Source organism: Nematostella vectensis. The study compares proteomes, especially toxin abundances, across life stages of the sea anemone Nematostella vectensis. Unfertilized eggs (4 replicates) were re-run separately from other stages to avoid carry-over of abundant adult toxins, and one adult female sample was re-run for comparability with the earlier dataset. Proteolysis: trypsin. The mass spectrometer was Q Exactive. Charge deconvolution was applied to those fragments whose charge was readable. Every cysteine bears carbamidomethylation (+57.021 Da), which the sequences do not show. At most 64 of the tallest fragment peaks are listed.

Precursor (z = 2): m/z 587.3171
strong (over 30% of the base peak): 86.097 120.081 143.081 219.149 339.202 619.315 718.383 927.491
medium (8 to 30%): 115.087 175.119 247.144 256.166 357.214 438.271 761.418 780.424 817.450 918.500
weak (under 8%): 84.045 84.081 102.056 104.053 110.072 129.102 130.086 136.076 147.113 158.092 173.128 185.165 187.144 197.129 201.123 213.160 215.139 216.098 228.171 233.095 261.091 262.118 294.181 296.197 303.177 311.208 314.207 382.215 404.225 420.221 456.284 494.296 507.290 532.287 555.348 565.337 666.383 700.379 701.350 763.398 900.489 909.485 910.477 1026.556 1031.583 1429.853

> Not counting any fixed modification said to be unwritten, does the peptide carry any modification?
None to report.

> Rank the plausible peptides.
{"FVFNTALSFK": "99%"}

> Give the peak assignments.
- y1, 147.113
- y2, 294.181
- y4, 494.296
- y5, 565.337
- y6, 666.383
- y7, 780.424
- y8, 927.491
- y9, 1026.556
- b2, 247.144
- y1-H2O, 129.102
- y1-NH3, 130.086
- y7-NH3, 763.398
- y8-H2O, 909.485
- a2, 219.149
- int(LS-CO), 173.128
- int(LS), 201.123
- int(NT), 216.098
- int(FN), 262.118
- immonium K-NH3, 84.081
- immonium L/I, 86.097
- immonium F, 120.081

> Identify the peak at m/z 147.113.
The signal at m/z 147.113 is annotated y1: the last residue (K), charge 1+.

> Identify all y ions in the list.
y1, y2, y4, y5, y6, y7, y8 and y9.